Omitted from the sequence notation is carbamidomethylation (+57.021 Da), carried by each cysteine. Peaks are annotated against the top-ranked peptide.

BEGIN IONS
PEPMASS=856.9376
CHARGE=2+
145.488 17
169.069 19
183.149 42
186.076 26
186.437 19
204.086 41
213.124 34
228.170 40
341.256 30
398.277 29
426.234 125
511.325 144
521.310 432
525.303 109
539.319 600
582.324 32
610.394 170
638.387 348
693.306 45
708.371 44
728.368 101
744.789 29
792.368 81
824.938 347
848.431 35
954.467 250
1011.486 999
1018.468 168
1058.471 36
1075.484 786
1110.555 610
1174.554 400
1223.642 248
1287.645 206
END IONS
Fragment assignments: 1011.486 (y10-CH4SO); 1075.484 (y10); 1110.555 (y11-CH4SO); 539.319 (b5); 521.310 (b5-H2O); 1174.554 (y11); 638.387 (b6); 824.938 (prec-CH4SO++); 954.467 (y9-CH4SO); 1223.642 (y12-CH4SO); 1287.645 (y12); 610.394 (a6); 1018.468 (y9); 511.325 (a5); 426.234 (b4); 728.368 (y7-CH4SO); 792.368 (y7); 693.306 (y6); 708.371 (y13++); 228.170 (internal VK); 848.431 (prec-NH3++); 341.256 (internal VKL); 398.277 (internal KLVG)
Leading candidate: [Gln->pyro-Glu]-QSVKLVGPEVRM[Oxidation]ANAD, 0.90
PTMs: cyclisation to pyroglutamate on the N-terminus and oxidation on M12; Mass error: +2.5 ppm; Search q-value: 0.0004; Residues whose order the peaks leave open: Q1-V3, P8-E9, R11-D16

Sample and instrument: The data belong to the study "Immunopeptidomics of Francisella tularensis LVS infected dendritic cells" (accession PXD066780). No enzymatic digestion preceded the measurement of these peptides. The peptides were measured on Q Exactive.